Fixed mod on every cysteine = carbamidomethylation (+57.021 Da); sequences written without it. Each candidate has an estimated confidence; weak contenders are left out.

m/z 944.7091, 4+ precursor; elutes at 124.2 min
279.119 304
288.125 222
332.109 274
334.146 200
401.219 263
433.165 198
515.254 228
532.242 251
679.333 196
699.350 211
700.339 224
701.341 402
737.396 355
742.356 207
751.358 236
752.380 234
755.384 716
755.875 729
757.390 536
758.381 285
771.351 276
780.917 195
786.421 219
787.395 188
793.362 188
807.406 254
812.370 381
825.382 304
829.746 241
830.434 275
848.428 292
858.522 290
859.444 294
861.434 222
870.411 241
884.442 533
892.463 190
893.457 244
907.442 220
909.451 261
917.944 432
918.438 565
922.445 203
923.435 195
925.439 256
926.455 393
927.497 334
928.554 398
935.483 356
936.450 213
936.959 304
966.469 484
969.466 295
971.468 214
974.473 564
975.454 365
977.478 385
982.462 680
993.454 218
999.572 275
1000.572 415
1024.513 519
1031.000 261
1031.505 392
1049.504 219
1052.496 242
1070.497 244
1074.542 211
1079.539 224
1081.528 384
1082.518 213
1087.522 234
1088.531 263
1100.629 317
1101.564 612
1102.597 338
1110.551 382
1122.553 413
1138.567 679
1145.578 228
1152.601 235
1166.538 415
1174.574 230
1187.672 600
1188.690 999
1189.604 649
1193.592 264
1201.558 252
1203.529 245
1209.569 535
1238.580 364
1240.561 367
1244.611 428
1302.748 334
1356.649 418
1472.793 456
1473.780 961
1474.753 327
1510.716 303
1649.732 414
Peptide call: IFMFNVCGTMPVCGTILGKPASGCEAETQTEELK - very likely, 90%
Modified residues: only the fixed ones
Calculated mass: 3774.7435 Da
Precursor error: +16.9 ppm
Bond coverage: 10 of 33
Organism: Homo sapiens
Observed mass: 3774.807 Da
Peak labels: 848.428 = y7, 977.478 = y8 +E, 1649.732 = y15, 825.382 = y15++, 917.944 = y17++ +GK, 974.473 = y18++ +L, 1031.000 = y19++ +I, 1081.528 = y20++ +T, 936.450 = y26+++, 752.380 = b6, 1070.497 = b9 +CGT, 830.434 = y7-H2O, 1031.505 = y9-NH3, 918.438 = y17++ 13C

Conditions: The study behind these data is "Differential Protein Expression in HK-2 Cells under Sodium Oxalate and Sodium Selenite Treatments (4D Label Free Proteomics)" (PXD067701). The sample comes from Homo sapiens. The digestion used trypsin. Tandem mass spectra were obtained on Q Exactive by means of HCD fragmentation.